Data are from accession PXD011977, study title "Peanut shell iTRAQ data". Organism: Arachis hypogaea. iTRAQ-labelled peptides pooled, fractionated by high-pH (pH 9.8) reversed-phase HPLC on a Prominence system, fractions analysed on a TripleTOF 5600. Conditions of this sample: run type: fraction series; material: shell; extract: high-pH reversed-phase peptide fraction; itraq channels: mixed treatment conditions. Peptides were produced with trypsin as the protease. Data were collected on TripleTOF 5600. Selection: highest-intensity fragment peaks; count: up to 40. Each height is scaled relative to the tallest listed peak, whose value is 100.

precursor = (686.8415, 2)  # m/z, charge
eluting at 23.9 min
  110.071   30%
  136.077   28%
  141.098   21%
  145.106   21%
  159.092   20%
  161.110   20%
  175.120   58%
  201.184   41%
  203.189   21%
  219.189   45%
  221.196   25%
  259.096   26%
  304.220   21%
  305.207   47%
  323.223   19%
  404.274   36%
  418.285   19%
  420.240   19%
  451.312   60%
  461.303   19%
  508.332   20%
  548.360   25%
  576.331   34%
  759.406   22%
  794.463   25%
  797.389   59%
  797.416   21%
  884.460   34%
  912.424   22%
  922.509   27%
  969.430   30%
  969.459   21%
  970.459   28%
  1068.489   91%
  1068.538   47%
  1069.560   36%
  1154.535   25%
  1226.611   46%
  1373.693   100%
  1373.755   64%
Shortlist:
  [iTRAQ8plex]-VGDAFQFER	0.99
Calculated monoisotopic mass: 1371.7090 Da; Bond coverage: 7 of 8; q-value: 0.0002; Precursor neutral mass: 1371.668 Da
Ion assignments: 175.120 -> y1, 404.274 -> b1, 461.303 -> b2, 576.331 -> b3, 794.463 -> b5, 797.389 -> y6, 912.424 -> y7, 922.509 -> b6, 969.430 -> y8, 1069.560 -> b7